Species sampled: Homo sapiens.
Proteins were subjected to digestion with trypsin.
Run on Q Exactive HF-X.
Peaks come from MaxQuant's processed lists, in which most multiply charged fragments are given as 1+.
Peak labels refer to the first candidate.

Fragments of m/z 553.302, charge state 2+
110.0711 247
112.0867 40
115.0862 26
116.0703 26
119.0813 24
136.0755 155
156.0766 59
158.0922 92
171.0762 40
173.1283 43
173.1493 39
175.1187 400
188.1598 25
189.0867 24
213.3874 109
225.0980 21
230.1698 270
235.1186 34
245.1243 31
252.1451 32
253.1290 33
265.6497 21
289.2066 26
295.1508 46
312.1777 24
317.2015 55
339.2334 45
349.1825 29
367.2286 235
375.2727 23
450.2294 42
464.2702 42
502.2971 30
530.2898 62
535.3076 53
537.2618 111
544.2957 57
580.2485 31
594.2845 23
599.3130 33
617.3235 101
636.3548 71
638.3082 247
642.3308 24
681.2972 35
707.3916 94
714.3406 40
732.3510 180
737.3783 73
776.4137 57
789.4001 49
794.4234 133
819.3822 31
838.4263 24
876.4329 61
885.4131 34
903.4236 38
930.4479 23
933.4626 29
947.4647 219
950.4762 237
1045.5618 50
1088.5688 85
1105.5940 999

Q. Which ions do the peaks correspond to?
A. 175.1187 [y1], 312.1777 [y2], 642.3308 [y6], 789.4001 [y7], 317.2015 [b1], 464.2702 [b2], 535.3076 [b3], 636.3548 [b4], 707.3916 [b5], 794.4234 [b6], 158.0922 [y1-NH3], 295.1508 [y2-NH3], 776.4137 [b6-H2O], 289.2066 [a1], 544.2957 [parent-H2O²⁺], 1105.5940 [parent], 110.0711 [imm. H], 112.0867 [imm. R-NH3], 230.1698 [tag ion]

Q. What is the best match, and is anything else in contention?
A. (+229.16)-SFATASHR, 0.99

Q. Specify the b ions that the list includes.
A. b1, b2, b3, b4, b5 and b6.

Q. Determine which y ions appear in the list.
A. y1, y2, y6 and y7.